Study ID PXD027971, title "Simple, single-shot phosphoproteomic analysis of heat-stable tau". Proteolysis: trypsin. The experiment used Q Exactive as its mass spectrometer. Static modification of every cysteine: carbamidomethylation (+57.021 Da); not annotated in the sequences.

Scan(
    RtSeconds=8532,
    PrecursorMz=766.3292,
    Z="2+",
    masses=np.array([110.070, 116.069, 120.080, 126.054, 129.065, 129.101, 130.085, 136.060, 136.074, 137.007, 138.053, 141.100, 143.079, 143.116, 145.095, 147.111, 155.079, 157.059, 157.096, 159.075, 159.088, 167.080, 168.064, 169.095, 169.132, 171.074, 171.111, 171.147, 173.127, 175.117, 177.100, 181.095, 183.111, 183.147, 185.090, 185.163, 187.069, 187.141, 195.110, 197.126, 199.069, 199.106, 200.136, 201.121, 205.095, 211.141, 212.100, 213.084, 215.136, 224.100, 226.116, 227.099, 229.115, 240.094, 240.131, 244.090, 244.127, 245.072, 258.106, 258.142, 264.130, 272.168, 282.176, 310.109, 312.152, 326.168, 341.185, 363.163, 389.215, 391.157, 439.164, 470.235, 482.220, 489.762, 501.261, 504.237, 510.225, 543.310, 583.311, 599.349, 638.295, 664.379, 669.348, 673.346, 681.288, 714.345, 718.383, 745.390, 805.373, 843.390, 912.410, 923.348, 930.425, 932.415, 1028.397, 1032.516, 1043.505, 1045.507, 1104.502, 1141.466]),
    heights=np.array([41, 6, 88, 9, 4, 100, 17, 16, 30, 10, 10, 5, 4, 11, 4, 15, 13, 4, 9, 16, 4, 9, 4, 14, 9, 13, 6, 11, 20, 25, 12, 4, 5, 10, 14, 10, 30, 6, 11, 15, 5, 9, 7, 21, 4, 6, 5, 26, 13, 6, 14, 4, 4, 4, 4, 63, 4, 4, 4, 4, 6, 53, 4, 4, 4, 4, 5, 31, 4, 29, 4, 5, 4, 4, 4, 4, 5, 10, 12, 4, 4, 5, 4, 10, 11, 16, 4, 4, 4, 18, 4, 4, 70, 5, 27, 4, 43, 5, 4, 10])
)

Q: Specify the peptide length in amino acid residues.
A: The peptide has 13 residues.

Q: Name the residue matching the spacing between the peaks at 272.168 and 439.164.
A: Between the peaks lies a gap of 166.996, matching serine (S) with phosphorylation, for which the residue mass is 166.998.

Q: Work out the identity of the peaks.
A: 120.08 [immonium F]; 930.43 [y8-H3PO4]; 244.09 [b3]; 272.17 [y2]; 1043.51 [y9-H3PO4]; 363.16 [a4]; 187.07 [b2]; 391.16 [b4]; 1028.40 [y8]; 175.12 [y1]; 843.39 [y7-H3PO4]; 714.35 [y6-H3PO4]; 159.08 [a2]; 583.31 [y5-H3PO4]; 681.29 [y5]; 439.16 [y3]; 389.22 [internal AGFI]; 504.24 [b5]

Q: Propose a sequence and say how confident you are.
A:
* DAGFISEMLES(ph)PR (secure)

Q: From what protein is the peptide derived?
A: Serine/threonine-protein kinase LMTK2 (Lmtk2, D3ZBH5, Rattus norvegicus), residues 744 to 756.

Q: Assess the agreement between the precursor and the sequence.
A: m/z (calc) = 766.3286; error = +0.8 ppm.

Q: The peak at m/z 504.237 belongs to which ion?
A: The identity of the m/z 504.237 peak is b5: the first 5 residues (DAGFI), charge 1+.

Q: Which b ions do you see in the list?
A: b2, b3, b4 and b5.